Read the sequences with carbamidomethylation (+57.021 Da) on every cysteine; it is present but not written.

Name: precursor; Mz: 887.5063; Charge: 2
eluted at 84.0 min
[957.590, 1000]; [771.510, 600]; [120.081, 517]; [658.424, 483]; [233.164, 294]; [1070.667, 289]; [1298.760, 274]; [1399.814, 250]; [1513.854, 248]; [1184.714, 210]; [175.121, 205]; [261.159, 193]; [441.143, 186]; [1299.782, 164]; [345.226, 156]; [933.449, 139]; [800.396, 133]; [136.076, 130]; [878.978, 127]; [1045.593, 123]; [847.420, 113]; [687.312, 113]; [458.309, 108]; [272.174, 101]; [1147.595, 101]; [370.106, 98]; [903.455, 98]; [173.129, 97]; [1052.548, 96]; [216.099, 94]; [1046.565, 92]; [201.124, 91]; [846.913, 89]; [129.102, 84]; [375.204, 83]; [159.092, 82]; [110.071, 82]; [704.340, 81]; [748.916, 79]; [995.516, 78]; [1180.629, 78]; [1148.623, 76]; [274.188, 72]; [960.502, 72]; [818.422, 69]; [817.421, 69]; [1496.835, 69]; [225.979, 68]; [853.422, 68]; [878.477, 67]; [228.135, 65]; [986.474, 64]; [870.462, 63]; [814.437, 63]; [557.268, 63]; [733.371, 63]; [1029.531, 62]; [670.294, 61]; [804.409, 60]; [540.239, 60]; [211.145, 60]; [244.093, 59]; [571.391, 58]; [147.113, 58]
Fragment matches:
- 175.12: y(1)
- 274.19: y(2)
- 345.23: y(3)
- 458.31: y(4)
- 571.39: y(5)
- 658.42: y(6)
- 771.51: y(7)
- 957.59: y(8)
- 1070.67: y(9)
- 1184.71: y(10)
- 1298.76: y(11)
- 1399.81: y(12)
- 1513.85: y(13)
- 261.16: b(2)
- 375.20: b(3)
- 704.34: b(6)
- 817.42: b(7)
- 1496.84: y(13)-NH3
- 748.92: y(13)-NH3++
- 687.31: b(6)-NH3
- 800.40: b(7)-NH3
- 986.47: b(8)-NH3
- 233.16: a(2)
- 173.13: internal IS-CO
- 201.12: internal IS
- 216.10: internal NT
- 228.14: internal NL
- 120.08: immonium F
- 159.09: immonium W
- 818.42: b(7) iso1
Ranked matches:
* IFNTNNLWISLLAVR (99%)
Calculated monoisotopic mass: 1772.9937 Da
Share of listed intensity explained: 67%

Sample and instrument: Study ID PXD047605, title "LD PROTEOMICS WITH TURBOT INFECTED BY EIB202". Material from Scophthalmus maximus was analysed. Recorded for this sample: material: liver lipid droplets; time: 48 hours post-injection; treatment: PBS injection (control). Digestion of the proteins employed trypsin. The mass spectrometer used was Q Exactive HF, with HCD as the fragmentation method.